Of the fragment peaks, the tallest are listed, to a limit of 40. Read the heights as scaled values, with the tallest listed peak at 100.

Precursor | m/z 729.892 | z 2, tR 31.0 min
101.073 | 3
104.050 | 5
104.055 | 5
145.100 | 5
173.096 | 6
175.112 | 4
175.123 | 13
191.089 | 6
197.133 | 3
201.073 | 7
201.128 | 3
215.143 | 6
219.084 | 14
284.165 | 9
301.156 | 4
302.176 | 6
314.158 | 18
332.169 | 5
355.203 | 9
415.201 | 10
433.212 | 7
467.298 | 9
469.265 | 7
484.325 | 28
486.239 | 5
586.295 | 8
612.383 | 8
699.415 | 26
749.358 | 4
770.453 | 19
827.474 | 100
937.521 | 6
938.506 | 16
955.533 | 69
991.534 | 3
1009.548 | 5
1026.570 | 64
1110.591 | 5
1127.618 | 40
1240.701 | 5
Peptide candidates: {"MSLTAQGASQPLVR": "99%"}
Molecular formula: C61H107N19O20S
Theoretical neutral mass: 1457.7660 Da
Bond coverage: 9 of 13
Order not shown by the fragments: M1-S2, P11-R14
Explained peaks: 484.325 = y4+, 612.383 = y5+, 699.415 = y6+, 770.453 = y7+, 827.474 = y8+, 955.533 = y9+, 1026.570 = y10+, 1127.618 = y11+, 1240.701 = y12+, 433.212 = b4+, 467.298 = y4-NH3+, 937.521 = y9-H2O+, 938.506 = y9-NH3+, 469.265 = y9-H2O++, 1009.548 = y10-NH3+, 1110.591 = y11-NH3+, 415.201 = b4-H2O+, 486.239 = b5-H2O+

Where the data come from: Proteolysis was carried out with trypsin. Fragmentation by HCD.